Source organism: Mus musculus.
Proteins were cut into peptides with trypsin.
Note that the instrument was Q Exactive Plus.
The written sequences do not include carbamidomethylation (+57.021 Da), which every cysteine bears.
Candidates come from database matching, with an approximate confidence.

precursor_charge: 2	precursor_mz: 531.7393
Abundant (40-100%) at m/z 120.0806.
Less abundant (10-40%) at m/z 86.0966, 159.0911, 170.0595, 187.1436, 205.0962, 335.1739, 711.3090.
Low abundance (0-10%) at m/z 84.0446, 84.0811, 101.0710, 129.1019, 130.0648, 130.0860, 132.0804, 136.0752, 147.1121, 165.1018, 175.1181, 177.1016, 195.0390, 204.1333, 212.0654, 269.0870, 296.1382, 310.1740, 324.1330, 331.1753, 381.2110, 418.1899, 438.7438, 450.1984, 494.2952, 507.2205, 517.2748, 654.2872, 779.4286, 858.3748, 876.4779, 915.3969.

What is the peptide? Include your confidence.
FGFGFGN[+0.9840]GMK
Est. probability: 98%
Alternatives: none

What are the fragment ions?
y1 +K 147.1121, y3 +GM 335.1739, y4 +N[+0.9840] 450.1984, y5 +G 507.2205, y6 +F 654.2872, y7 +G 711.3090, y8 +F 858.3748, y9 +G 915.3969, b2 +FG 205.0962, y1-18 129.1019, y1-17 130.0860, a2 177.1016, immonium K-17 84.0811, immonium F 120.0806

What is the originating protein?
A-kinase anchor protein 8-like (Akap8l, Q9R0L7), residues 249 to 258.

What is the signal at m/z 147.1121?
The peak at m/z 147.1121 comes from y1, that is, the last residue (K), charge 1+.

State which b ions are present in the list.
b2.